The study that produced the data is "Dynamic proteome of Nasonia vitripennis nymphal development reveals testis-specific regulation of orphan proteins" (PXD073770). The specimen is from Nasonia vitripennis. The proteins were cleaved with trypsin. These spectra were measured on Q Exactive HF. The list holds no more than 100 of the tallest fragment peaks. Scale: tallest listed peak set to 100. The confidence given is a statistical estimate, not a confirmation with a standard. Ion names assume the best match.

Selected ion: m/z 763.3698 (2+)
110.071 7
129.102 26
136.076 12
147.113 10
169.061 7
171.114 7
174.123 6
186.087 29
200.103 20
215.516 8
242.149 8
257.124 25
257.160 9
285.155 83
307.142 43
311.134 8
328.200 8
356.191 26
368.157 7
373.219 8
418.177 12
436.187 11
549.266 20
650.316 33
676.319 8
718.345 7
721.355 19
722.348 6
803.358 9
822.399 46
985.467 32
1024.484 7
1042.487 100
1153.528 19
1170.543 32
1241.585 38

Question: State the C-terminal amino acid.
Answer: Lysine, written K.

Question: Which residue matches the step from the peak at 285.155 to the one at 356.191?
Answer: The residue mass of alanine (A) is 71.037, which matches the gap of 71.036.

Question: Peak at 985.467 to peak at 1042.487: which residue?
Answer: A difference of 57.020 is observed; it matches glycine (G), residue mass 57.021.

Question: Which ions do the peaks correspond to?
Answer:
ion	m/z
y1	147.113
y2	307.142
y3	436.187
y4	549.266
y5	650.316
y6	721.355
y7	822.399
y8	985.467
y9	1042.487
y10	1170.543
y11	1241.585
b3	285.155
b4	356.191
y3-18	418.177
y9-18	1024.484
y10-17	1153.528
y12-18(2+)	676.319
a2	129.102
a3	257.160
a4	328.200
int. GQ	186.087
int. QA	200.103
int. GQA	257.124
Y immonium	136.076

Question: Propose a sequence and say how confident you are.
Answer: VGQAQGYTATLEC(cam)K (very strong)

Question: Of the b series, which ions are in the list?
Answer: b3 and b4.

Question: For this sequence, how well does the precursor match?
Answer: The computed m/z is 763.3694; the error is therefore +0.5 ppm.